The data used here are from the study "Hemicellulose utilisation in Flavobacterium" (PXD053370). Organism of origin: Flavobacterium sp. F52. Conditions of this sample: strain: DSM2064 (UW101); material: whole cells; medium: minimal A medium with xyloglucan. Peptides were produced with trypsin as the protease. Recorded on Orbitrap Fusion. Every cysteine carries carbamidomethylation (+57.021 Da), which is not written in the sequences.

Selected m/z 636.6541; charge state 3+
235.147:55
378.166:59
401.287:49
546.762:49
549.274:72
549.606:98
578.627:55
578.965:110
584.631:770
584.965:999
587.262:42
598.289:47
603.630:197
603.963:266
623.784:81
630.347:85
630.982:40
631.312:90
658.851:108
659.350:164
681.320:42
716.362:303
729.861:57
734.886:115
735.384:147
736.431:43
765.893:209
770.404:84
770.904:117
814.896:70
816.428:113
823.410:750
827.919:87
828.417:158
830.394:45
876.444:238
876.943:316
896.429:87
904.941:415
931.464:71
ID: VYDVDKEKDWNDILR
Confidence: near certain
Precursor mass error: -1.1 ppm
Bonds covered: 9 of 14
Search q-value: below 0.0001
Precursor neutral mass: 1906.940 Da
Residues whose order the peaks leave open: K6-K8, N11-D12, I13-R15
Fragment annotation:
mz,ion
401.287,y3
630.347,y5
816.428,y6
931.464,y7
658.851,y10++
716.362,y11++
765.893,y12++
823.410,y13++
549.274,y13+++
904.941,y14++
603.630,y14+++
378.166,b3
546.762,b9++
814.896,y13-NH3++
896.429,y14-NH3++
235.147,a2
630.982,p-NH3+++
549.606,y13+++ iso1
603.963,y14+++ iso1
631.312,p-NH3+++ iso1
659.350,y10++ iso1